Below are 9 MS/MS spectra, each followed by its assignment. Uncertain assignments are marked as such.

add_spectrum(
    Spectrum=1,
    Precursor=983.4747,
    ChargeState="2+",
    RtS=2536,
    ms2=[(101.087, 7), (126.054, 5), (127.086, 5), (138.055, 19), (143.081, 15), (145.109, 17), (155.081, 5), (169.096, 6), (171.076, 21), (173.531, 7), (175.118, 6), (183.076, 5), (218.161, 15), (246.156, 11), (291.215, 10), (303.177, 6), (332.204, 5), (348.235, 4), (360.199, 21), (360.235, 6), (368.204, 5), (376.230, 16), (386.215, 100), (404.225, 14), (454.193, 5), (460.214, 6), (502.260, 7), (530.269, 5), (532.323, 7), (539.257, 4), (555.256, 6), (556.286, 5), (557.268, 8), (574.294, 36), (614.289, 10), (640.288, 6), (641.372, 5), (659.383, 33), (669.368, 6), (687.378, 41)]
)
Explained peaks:
127.086: int GP-CO
143.081: int P[Oxidation]G-CO
145.109: cleaved tag
155.081: int GP
171.076: int P[Oxidation]G
175.118: y1
218.161: a1
246.156: b1
303.177: b2
376.230: a3
386.215: b3-H2O
404.225: b3
460.214: y4
539.257: y5-H2O
555.256: y11^2+
556.286: b5-H2O
557.268: y5
574.294: b5
614.289: y6
640.288: y13^2+
659.383: a6
669.368: b6-H2O
687.378: b6
Ranking:
  [iTRAQ4plex]-TGTP[Oxidation]GLP[Oxidation]GPP[Oxidation]GPMGPP[Oxidation]GDR (confidence 55%)
  [iTRAQ4plex]-TGTP[Oxidation]GLP[Oxidation]GPPGPM[Oxidation]GPP[Oxidation]GDR (confidence 5%)
  none of these (confidence 40%)
The peaks do not settle the modification site.

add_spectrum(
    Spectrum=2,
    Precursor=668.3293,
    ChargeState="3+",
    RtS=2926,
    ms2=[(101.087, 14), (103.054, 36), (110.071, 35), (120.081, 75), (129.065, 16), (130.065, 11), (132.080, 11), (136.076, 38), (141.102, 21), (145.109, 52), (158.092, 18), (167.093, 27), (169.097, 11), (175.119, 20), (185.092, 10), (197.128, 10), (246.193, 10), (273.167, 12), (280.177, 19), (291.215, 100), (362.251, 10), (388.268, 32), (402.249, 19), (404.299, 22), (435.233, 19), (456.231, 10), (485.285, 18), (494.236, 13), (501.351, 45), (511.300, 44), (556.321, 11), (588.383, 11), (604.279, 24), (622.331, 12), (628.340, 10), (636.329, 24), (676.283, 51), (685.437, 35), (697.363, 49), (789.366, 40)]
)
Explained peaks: -
Ranking: unknown

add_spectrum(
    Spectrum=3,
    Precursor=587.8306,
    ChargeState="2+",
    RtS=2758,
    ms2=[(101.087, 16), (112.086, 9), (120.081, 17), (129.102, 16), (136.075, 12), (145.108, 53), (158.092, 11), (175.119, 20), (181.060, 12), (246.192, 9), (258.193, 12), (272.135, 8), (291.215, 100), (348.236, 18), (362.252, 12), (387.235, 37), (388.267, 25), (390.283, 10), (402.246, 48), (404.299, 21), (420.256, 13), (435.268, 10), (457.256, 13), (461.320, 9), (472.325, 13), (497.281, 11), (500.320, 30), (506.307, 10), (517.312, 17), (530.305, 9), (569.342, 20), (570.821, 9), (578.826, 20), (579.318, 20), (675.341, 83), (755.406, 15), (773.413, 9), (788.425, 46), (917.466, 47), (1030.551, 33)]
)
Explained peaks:
112.086: Imm-R-NH3
145.108: cleaved tag
158.092: y1-NH3
175.119: y1
258.193: b1
272.135: y2-NH3
387.235: b2
402.246: y3
472.325: a3
500.320: b3
569.342: b4-H2O
578.826: prec-H2O^2+
579.318: prec-NH3^2+
675.341: y5
755.406: b5-H2O
773.413: b5
788.425: y6
917.466: y7
Ranking:
  [iTRAQ4plex]-IEISE[Carbamidomethyl]LNR (confidence 75%)
  none of these (confidence 25%)

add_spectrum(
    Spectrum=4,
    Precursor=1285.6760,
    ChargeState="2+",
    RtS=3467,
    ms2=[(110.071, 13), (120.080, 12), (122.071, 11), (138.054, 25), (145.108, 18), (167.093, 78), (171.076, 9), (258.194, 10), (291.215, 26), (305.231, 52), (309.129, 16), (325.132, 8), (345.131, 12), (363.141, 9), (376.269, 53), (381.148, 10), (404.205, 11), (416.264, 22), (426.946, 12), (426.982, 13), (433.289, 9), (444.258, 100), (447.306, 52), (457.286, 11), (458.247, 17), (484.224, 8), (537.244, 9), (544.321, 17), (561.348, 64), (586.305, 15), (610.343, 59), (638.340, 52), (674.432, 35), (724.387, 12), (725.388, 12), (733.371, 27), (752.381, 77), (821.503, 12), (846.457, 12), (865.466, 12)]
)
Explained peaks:
110.071: Imm-H
120.080: Imm-F
145.108: cleaved tag
258.194: b1
291.215: y1
416.264: a3
433.289: y3
444.258: b3
610.343: a4
638.340: b4
724.387: a5
752.381: b5
865.466: b6
Ranking:
  [iTRAQ4plex]-LGEH[Carbamidomethyl]NIEVLEGNEQFINAAK[iTRAQ4plex] (confidence 40%)
  none of these (confidence 60%)

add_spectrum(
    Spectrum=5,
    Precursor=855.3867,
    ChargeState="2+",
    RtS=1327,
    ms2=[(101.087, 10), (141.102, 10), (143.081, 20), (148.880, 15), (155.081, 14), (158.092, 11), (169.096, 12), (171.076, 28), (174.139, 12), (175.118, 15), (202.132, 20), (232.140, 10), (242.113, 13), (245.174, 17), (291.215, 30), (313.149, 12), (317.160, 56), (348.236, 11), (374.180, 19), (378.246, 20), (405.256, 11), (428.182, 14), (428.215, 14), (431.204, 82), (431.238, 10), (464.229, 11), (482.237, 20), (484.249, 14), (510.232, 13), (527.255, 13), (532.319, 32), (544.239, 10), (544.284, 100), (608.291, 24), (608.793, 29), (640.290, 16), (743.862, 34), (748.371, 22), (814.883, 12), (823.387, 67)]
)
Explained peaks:
143.081: int AA
158.092: y1-NH3
171.076: int GP[Oxidation]
174.139: a1
175.118: y1
202.132: b1
232.140: y2
242.113: int P[Oxidation]GA
313.149: int P[Oxidation]GAA
317.160: b2
374.180: b3
431.204: b4
431.238: y5
527.255: y6-NH3
544.239: b5
544.284: y6
608.291: y13-CH4SO^2+
608.793: y13-CH4SO^2+ isotope
640.290: y13^2+
748.371: y8
823.387: prec-CH4SO^2+
Ranking:
  [iTRAQ4plex]-GDGGP[Oxidation]P[Oxidation]GM[Oxidation]TGFP[Oxidation]GAAGR (confidence 75%)
  none of these (confidence 25%)

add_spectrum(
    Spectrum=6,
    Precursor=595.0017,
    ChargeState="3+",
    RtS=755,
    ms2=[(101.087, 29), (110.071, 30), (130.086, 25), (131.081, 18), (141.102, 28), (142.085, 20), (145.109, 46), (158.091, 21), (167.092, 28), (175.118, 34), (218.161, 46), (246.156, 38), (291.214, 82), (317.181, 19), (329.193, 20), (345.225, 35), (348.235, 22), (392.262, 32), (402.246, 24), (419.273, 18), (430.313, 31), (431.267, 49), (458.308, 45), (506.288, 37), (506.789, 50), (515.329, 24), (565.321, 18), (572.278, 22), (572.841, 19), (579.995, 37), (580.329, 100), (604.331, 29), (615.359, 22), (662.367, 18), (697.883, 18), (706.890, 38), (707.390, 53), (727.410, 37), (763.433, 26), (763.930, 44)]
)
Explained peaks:
110.071: Imm-H
145.109: cleaved tag
218.161: a1
246.156: b1
291.214: y1
345.225: b2
392.262: y2
430.313: a3
458.308: b3
515.329: b4
727.410: b6
Ranking:
  [iTRAQ4plex]-TVIGPDGHK[Glutaryl]EVTK[iTRAQ4plex] (confidence 85%)
  none of these (confidence 15%)
Protein's organism: Homo sapiens
Order taken from the database: P5-D6, G7-V11

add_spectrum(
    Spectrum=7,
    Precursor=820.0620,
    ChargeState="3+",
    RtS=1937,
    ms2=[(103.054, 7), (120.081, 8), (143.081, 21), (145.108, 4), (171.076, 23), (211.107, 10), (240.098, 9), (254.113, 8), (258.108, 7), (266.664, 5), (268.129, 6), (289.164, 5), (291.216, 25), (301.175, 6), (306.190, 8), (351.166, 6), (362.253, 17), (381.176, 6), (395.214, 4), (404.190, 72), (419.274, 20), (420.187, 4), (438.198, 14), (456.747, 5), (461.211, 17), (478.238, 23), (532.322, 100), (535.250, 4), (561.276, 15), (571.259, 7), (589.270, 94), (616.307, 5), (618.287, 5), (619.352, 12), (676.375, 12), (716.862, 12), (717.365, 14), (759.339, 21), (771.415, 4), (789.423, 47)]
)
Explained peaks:
120.081: Imm-F
143.081: int P[Oxidation]G-CO
145.108: cleaved tag
171.076: int P[Oxidation]G
211.107: int PP[Oxidation]
240.098: int P[Oxidation]GS-H2O
258.108: int P[Oxidation]GS
266.664: y4^2+
268.129: int P[Oxidation]GP
289.164: b2
291.216: y1
301.175: y5-H2O^2+
362.253: y2
381.176: int P[Oxidation]GPP[Oxidation]
395.214: y7^2+
404.190: b3
419.274: y3
438.198: int P[Oxidation]GPP[Oxidation]G
461.211: b4
532.322: y4
535.250: int P[Oxidation]GPP[Oxidation]GP
561.276: a5
571.259: b5-H2O
589.270: b5
619.352: y5
676.375: y6
716.862: y14^2+
717.365: y14^2+ isotope
759.339: b7
771.415: y7-H2O
789.423: y7
Ranking:
  [iTRAQ4plex]-GSDGQP[Oxidation]GPP[Oxidation]GPP[Oxidation]GTAGFP[Oxidation]GSP[Oxidation]GAK[iTRAQ4plex] (confidence 65%)
  none of these (confidence 35%)

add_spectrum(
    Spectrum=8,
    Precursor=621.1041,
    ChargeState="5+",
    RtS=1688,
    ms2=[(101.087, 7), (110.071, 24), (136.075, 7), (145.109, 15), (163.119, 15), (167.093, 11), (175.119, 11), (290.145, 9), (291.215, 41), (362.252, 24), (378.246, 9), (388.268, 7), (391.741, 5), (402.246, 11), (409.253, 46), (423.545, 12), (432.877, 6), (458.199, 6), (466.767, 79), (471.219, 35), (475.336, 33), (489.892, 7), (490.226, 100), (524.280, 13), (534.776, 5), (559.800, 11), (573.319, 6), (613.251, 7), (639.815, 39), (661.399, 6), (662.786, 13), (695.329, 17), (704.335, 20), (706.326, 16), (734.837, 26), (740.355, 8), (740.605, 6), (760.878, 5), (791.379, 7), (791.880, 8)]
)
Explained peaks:
110.071: Imm-H
145.109: cleaved tag
291.215: y1
362.252: y2
391.741: b4^2+
402.246: int K[iTRAQ4plex]E
409.253: y6^2+
432.877: b7^3+
458.199: int ADDR
466.767: y7^2+
475.336: y3
490.226: b9^3+
524.280: y8^2+
559.800: y9^2+
639.815: y10^2+
661.399: y5
695.329: y11-H2O^2+
704.335: y11^2+
734.837: b9^2+
760.878: y12^2+
791.379: b10^2+
791.880: b10^2+ isotope
Ranking:
  [iTRAQ4plex]-VHK[iTRAQ4plex]EC[Carbamidomethyl]C[Carbamidomethyl]H[Carbamidomethyl]GDLLEC[Carbamidomethyl]ADDRADLAK[iTRAQ4plex] (confidence 55%)
  [iTRAQ4plex]-VH[Carbamidomethyl]K[iTRAQ4plex]EC[Carbamidomethyl]C[Carbamidomethyl]HGDLLEC[Carbamidomethyl]ADDRADLAK[iTRAQ4plex] (confidence 5%)
  [iTRAQ4plex]-VHK[iTRAQ4plex]EC[Carbamidomethyl]C[Carbamidomethyl]HGD[Carbamidomethyl]LLEC[Carbamidomethyl]ADDRADLAK[iTRAQ4plex] (confidence 5%)
  none of these (confidence 35%)
The peaks do not settle the modification site.

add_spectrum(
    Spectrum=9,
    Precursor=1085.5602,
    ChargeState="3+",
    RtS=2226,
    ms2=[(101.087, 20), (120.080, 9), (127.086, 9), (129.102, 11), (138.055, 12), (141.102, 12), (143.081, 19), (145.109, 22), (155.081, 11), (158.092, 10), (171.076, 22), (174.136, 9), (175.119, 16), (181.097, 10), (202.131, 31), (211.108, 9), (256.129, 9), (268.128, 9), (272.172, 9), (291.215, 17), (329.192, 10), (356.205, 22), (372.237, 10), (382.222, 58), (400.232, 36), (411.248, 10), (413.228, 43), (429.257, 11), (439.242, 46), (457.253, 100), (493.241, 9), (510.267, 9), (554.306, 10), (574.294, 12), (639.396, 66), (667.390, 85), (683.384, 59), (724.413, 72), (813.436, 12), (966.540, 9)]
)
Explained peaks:
127.086: int GP-CO
143.081: int P[Oxidation]G-CO
145.109: cleaved tag
155.081: int GP
158.092: y1-NH3
171.076: int P[Oxidation]G
174.136: a1
175.119: y1
202.131: b1
211.108: int PP[Oxidation]
256.129: int PTG
268.128: int GPP[Oxidation]
272.172: y2
329.192: y3
372.237: a3
382.222: b3-H2O
400.232: b3
429.257: a4
439.242: b4-H2O
457.253: b4
554.306: b5
574.294: int DK[iTRAQ4plex]GE
639.396: a6
667.390: b6
683.384: y7
724.413: b7
966.540: y10
Ranking:
  [iTRAQ4plex]-GPTGPIGPP[Oxidation]GP[Oxidation]AGQP[Oxidation]GDK[iTRAQ4plex]GEGGAP[Oxidation]GLP[Oxidation]GIAGPR (confidence 15%)
  [iTRAQ4plex]-GPTGPIGP[Oxidation]P[Oxidation]GPAGQP[Oxidation]GDK[iTRAQ4plex]GEGGAP[Oxidation]GLP[Oxidation]GIAGPR (confidence 15%)
  none of these (confidence 70%)
The peaks do not settle the modification site.

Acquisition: This sample is of Homo sapiens origin. Sample conditions: material: brain vessel tissue; groups in itraq mix: control and three intracranial aneurysm subgroups (pooled). Proteins were proteolysed with trypsin. The instrument was LTQ Orbitrap, and the fragmentation method was HCD.